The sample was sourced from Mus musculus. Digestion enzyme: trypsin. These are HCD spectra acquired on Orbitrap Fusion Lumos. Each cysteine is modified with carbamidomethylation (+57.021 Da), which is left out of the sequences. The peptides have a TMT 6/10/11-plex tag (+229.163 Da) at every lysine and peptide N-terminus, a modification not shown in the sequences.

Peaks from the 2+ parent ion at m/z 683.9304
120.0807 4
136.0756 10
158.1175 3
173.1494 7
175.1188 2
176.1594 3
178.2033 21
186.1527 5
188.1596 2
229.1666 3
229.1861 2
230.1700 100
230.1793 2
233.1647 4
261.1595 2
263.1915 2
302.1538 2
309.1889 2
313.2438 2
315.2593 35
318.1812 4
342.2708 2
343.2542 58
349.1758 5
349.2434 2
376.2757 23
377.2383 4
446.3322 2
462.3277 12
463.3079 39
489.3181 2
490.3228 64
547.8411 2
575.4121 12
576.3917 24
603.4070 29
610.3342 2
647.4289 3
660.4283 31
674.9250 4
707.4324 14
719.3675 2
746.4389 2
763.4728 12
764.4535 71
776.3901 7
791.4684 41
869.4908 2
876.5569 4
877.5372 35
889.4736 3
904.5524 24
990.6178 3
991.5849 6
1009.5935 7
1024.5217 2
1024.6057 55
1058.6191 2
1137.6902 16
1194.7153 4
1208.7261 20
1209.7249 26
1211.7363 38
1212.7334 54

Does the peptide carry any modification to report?
None to report.

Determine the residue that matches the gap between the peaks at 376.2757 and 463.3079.
Here the gap is 87.0322, a match for serine (S) with its residue mass of 87.0320.

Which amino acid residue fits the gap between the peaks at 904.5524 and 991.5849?
The spacing comes out at 87.0325. That corresponds to serine (S), residue mass 87.0320.

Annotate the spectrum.
376.2757 (y(1)), 463.3079 (y(2)), 576.3917 (y(3)), 707.4324 (y(4)), 764.4535 (y(5)), 877.5372 (y(6)), 1024.6057 (y(7)), 343.2542 (b(1)), 490.3228 (b(2)), 603.4070 (b(3)), 660.4283 (b(4)), 791.4684 (b(5)), 904.5524 (b(6)), 991.5849 (b(7)), 746.4389 (y(5)-H2O), 315.2593 (a(1)), 462.3277 (a(2)), 575.4121 (a(3)), 763.4728 (a(5)), 876.5569 (a(6)), 674.9250 (p-H2O++), 233.1647 (int. FI-CO), 261.1595 (int. FI), 302.1538 (int. IGM), 318.1812 (int. FIG), 120.0807 (immonium F), 230.1700 (whole tag)

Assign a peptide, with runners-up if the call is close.
LFIGMISK
Probability correct: 99%